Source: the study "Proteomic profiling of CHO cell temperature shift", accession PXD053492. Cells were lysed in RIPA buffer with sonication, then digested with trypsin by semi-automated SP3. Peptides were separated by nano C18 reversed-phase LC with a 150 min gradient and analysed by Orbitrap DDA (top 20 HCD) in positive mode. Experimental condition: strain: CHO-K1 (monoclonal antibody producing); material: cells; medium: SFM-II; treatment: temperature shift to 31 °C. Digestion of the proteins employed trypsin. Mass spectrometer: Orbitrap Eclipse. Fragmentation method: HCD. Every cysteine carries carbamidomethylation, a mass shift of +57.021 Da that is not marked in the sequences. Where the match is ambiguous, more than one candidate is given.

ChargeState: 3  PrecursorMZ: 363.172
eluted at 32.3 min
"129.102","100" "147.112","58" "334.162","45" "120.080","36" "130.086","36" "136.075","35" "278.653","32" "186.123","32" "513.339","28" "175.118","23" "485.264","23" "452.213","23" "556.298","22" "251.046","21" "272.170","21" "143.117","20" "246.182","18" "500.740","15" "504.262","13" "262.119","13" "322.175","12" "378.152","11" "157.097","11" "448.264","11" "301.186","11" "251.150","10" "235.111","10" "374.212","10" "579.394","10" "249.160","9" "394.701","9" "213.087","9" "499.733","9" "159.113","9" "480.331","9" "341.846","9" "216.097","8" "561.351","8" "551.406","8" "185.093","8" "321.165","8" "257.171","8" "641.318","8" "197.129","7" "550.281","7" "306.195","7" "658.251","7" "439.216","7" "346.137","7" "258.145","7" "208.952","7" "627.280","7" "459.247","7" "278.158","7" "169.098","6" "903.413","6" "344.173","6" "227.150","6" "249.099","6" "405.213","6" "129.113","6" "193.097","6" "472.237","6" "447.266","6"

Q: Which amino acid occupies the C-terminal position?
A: Lysine, symbol K.

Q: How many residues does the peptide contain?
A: A total of 9 residues.

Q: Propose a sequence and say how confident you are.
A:
- SPDFHEEVK 99%

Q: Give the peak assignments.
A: 129.102 y1-H2O, 147.112 y1, 334.162 y8³⁺, 120.080 immonium F, 130.086 y1-NH3, 452.213 y7²⁺, 246.182 y2, 500.740 y8²⁺, 504.262 y4, 157.097 a2, 394.701 y6²⁺, 185.093 b2, 321.165 y5²⁺, 641.318 y5, 903.413 y7